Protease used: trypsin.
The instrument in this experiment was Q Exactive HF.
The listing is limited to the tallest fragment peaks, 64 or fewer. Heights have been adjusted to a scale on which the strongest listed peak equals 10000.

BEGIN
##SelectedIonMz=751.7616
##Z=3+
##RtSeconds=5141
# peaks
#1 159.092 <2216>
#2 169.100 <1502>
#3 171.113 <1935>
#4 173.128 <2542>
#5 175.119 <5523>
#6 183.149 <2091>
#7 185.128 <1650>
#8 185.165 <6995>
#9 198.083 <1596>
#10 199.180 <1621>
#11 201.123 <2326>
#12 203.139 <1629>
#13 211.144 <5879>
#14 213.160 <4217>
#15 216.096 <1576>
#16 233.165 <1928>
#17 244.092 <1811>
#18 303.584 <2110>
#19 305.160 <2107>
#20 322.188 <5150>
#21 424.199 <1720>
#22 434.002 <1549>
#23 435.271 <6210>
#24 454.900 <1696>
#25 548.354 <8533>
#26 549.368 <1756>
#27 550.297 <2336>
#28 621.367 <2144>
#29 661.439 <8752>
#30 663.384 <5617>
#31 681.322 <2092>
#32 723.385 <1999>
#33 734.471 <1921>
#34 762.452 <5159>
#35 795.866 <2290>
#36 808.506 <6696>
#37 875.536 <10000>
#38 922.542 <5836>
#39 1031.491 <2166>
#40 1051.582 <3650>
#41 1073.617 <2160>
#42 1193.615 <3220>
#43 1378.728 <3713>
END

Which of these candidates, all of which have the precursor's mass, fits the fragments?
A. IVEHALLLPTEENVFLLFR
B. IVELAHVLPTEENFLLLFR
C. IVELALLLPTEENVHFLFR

Candidate B: IVELAHVLPTEENFLLLFR. The counts of b and y ions that match are 7 for A, 15 for B and 4 for C.

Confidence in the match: 0.99
Fragment annotation: y1+ (175.119); LP-CO internal (183.149); LA internal (185.128); a2+ (185.165); LP internal (211.144); b2+ (213.160); EN-CO internal (216.096); EN internal (244.092); y2-NH3+ (305.160); y2+ (322.188); y3+ (435.271); y4+ (548.354); y5+ (661.439); b6+ (663.384); b13++ (723.385); b7+ (762.452); y6+ (808.506); b8+ (875.536); y7+ (922.542); y8+ (1051.582); b10+ (1073.617); y11+ (1378.728)